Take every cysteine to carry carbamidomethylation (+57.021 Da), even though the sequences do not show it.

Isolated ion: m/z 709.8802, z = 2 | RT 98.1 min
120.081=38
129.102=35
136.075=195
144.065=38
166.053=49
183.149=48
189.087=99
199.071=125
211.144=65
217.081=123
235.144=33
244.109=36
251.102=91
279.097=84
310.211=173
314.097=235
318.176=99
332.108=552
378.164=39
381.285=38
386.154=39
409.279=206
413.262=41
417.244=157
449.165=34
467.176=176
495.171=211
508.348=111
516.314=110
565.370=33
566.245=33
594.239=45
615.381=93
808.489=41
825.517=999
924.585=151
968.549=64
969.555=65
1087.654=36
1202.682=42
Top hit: DTDYVPIVVVGNK
Estimated probability: 99%
Modifications: none
Chemical formula: C64H103N15O21
Precursor mass error: +0.4 ppm
Intensity explained: 91%
Backbone bonds with an ion: 8 of 12
Measured neutral mass: 1417.746 Da
Order not fixed by the main ion series: D1-T2, P6-I7, G11-K13
Annotation: y1-H2O (129.102), Imm-Y (136.075), int PI-CO (183.149), a2 (189.087), b2-H2O (199.071), int PI (211.144), b2 (217.081), int DY-CO (251.102), int DY (279.097), int VPI (310.211), b3-H2O (314.097), y3 (318.176), b3 (332.108), int DYV (378.164), int VPIV (409.279), y8²⁺ (413.262), y4 (417.244), a4 (467.176), b4 (495.171), int PIVVV (508.348), y5 (516.314), int PIVVVG (565.370), a5 (566.245), b5 (594.239), y6 (615.381), y8-NH3 (808.489), y8 (825.517), y9 (924.585), y10 (1087.654), y11 (1202.682)

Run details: Proteins were digested with trypsin. The fragments were produced by HCD.